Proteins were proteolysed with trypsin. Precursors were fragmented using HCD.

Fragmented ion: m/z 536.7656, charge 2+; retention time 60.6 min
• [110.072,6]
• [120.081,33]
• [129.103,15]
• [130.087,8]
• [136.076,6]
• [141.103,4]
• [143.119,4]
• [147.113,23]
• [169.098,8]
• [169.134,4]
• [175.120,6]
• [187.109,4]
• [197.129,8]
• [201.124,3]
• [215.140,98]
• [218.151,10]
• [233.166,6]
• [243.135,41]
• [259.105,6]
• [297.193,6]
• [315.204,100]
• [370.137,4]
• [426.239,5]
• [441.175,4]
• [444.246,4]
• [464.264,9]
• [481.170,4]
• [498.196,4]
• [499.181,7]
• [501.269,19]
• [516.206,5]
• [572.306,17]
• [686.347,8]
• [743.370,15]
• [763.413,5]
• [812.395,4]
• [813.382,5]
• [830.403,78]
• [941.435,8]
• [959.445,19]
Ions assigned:
147.113: y1
218.151: y2
315.204: y3
444.246: y4
501.269: y5
572.306: y6
686.347: y7
743.370: y8
830.403: y9
959.445: y10
243.135: b2
129.103: y1-H2O
130.087: y1-NH3
201.124: y2-NH3
297.193: y3-H2O
426.239: y4-H2O
812.395: y9-H2O
813.382: y9-NH3
941.435: y10-H2O
215.140: a2
141.103: int PA-CO
169.098: int PA
259.105: int SGN
Best candidate: LESGNAGEPAK, 0.99
Modified residues: none; Calculated monoisotopic mass: 1071.5197 Da; Precursor mass error: -2.8 ppm; Explained intensity: 81%; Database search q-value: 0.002; Measured neutral mass: 1071.517 Da; Residues the ladder does not order: none